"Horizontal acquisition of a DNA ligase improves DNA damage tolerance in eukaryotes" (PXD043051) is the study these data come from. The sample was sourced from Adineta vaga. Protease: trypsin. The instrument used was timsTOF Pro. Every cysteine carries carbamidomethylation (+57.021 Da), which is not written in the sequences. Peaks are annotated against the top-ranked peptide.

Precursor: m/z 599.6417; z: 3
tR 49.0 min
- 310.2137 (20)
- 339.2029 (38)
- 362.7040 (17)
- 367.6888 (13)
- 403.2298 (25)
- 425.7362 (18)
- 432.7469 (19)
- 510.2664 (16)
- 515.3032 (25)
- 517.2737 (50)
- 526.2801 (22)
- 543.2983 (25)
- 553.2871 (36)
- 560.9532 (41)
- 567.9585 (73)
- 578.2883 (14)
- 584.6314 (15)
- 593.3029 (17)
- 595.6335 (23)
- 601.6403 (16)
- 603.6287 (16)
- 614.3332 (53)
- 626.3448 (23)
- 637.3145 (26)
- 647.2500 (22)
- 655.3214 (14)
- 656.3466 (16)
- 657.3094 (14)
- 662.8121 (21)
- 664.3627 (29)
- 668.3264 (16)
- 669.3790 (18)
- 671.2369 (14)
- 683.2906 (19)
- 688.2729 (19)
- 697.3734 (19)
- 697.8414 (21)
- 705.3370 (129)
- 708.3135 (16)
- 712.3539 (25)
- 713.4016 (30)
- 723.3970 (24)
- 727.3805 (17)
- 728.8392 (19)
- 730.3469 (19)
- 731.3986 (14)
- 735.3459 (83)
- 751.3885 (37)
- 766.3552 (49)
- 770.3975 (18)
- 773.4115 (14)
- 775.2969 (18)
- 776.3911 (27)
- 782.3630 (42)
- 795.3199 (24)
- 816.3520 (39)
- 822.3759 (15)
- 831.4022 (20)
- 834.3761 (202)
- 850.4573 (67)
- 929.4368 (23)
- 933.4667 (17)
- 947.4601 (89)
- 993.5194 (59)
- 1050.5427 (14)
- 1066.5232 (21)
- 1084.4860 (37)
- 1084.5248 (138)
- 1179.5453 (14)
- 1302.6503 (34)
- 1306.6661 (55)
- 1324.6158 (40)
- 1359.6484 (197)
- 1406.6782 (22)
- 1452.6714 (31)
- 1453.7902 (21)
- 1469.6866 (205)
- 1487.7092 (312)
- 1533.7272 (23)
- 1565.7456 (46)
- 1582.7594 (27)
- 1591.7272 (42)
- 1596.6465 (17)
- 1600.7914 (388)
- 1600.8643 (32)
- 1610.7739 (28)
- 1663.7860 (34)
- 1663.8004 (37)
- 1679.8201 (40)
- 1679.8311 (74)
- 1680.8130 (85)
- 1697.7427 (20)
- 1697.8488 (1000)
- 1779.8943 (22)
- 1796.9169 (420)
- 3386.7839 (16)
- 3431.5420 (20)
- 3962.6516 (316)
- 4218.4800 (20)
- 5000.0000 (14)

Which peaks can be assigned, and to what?
403.2298,y4
517.2737,y5 +N
705.3370,y7 +GM
834.3761,y8 +E
947.4601,y9 +L
1084.5248,y10 +H
578.2883,y11++ +A
1359.6484,y13 +GF
1487.7092,y14 +Q
1600.7914,y15 +L
1697.8488,y16 +P
310.2137,b3 +VPL
713.4016,b7
850.4573,b8 +H
425.7362,b8++
697.8414,b13++
1066.5232,y10-H2O
1469.6866,y14-H2O
735.3459,y14-H2O++
1679.8311,y16-H2O
1680.8130,y16-NH3
1796.9169,precursor
339.2029,internal PLQ
614.3332,internal PLQGFA

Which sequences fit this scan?
VPLQGFAHLEGMNGAQK
How sure: almost certain, 99%

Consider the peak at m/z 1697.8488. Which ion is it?
It is y16 at m/z 1697.8488: the last 16 residues (PLQGFAHLEGMNGAQK), charge 1+.

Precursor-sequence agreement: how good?
Calculation gives m/z 599.6419, hence an error of -0.4 ppm.

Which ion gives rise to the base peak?
That peak, m/z 1697.8488, is y16: the last 16 residues (PLQGFAHLEGMNGAQK), charge 1+.

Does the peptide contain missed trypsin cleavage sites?
The peptide contains none.